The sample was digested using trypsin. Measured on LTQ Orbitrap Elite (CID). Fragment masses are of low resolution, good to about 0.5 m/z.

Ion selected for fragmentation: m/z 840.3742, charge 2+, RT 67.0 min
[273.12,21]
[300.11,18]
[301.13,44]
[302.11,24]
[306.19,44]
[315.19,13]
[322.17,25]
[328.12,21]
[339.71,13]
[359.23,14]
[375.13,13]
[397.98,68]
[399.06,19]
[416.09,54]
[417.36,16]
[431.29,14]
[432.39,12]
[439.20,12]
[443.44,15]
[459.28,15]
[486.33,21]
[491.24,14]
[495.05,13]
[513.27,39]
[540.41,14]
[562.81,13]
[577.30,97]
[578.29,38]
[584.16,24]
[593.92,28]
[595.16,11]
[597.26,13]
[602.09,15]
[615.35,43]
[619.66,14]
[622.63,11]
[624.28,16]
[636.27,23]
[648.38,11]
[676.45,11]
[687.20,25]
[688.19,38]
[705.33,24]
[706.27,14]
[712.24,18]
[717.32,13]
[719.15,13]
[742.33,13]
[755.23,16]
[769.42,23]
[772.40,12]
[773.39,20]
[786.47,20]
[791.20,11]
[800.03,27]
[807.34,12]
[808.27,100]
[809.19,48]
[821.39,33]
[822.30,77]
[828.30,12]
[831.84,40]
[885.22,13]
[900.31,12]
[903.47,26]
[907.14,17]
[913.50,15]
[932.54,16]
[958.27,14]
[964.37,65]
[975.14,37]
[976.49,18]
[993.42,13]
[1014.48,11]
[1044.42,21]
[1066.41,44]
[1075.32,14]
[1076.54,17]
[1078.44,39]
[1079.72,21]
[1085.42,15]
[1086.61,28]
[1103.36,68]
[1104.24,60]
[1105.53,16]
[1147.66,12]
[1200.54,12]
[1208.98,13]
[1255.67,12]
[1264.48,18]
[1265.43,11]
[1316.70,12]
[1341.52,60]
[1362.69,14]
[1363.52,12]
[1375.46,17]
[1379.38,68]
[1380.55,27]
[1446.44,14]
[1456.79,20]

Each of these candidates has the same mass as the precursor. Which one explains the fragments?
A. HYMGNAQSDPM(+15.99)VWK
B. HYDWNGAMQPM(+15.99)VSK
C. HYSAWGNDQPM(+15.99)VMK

Candidate B: HYDWNGAMQPM(+15.99)VSK. The b and y ion matches total 6 for A, 15 for B and 5 for C.

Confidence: 99%
Fragment ions: 577.30 is y(5)+ | 705.33 is y(6)+ | 964.37 is y(9)+ | 1078.44 is y(10)+ | 1264.48 is y(11)+ | 1379.38 is y(12)+ | 301.13 is b(2)+ | 416.09 is b(3)+ | 602.09 is b(4)+ | 1103.36 is b(9)+ | 1200.54 is b(10)+ | 1446.44 is b(12)+ | 584.16 is b(4)-H2O+ | 755.23 is b(6)-H2O+ | 958.27 is b(8)-NH3+ | 1085.42 is b(9)-H2O+ | 273.12 is a(2)+ | 578.29 is y(5)+ isotope | 706.27 is y(6)+ isotope | 1265.43 is y(11)+ isotope | 1380.55 is y(12)+ isotope